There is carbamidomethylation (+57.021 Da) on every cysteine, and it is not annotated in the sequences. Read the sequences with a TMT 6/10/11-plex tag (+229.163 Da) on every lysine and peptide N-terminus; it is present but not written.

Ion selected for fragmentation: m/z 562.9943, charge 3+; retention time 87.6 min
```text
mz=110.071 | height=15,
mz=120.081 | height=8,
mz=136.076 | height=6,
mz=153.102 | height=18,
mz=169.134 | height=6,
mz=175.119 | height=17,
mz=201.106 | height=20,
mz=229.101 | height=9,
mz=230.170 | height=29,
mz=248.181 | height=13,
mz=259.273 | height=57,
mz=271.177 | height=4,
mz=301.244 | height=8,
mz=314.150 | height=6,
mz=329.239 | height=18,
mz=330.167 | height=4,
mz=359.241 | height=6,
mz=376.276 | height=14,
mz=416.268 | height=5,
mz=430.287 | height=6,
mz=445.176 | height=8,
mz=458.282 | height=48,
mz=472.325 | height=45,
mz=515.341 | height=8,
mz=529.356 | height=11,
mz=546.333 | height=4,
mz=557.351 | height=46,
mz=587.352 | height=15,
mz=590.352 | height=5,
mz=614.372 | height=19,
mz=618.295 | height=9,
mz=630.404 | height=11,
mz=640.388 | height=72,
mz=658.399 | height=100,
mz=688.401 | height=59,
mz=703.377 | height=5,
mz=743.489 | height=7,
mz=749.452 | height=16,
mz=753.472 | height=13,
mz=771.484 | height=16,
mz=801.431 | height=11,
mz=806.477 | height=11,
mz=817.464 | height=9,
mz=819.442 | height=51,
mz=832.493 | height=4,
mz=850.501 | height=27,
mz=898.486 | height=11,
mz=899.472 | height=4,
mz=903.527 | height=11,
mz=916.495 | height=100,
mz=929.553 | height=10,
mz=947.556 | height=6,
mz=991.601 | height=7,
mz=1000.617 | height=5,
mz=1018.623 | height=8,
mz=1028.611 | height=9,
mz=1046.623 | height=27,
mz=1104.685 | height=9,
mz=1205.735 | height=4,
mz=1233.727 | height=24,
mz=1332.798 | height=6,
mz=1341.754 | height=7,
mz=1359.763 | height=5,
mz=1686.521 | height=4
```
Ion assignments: 175.119: y1+, 359.241: y3+, 472.325: y4+, 587.352: y5+, 688.401: y6+, 819.442: y7+, 916.495: y8+, 329.239: b1+, 458.282: b2+, 557.351: b3+, 658.399: b4+, 771.484: b5+, 271.177: y2-NH3+, 801.431: y7-H2O+, 898.486: y8-H2O+, 899.472: y8-NH3+, 640.388: b4-H2O+, 753.472: b5-H2O+, 301.244: a1+, 430.287: a2+, 529.356: a3+, 630.404: a4+, 743.489: a5+, 201.106: internal PM-CO, 229.101: internal PM, 330.167: internal EVT, 445.176: internal PMTD, 230.170: intact tag
Candidates: {"VEVTIPMTDLALR": "99%"}
Elemental formula: C72[13C]4H132N17[15N]O22S; Mass error: +1.3 ppm; Share of listed intensity explained: 65%; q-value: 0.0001; Taxon: Bacillus subtilis

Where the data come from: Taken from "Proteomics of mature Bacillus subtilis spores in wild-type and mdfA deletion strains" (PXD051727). Taxonomy: Bacillus subtilis PY79. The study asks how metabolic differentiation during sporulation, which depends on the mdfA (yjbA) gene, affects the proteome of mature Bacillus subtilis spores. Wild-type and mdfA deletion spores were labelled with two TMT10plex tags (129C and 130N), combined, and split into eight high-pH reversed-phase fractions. The sample: strain: PY79; material: mature spores; extract: high pH reversed-phase peptide fraction; fraction: 5. Proteolysis: trypsin. The spectra were recorded on Orbitrap Fusion.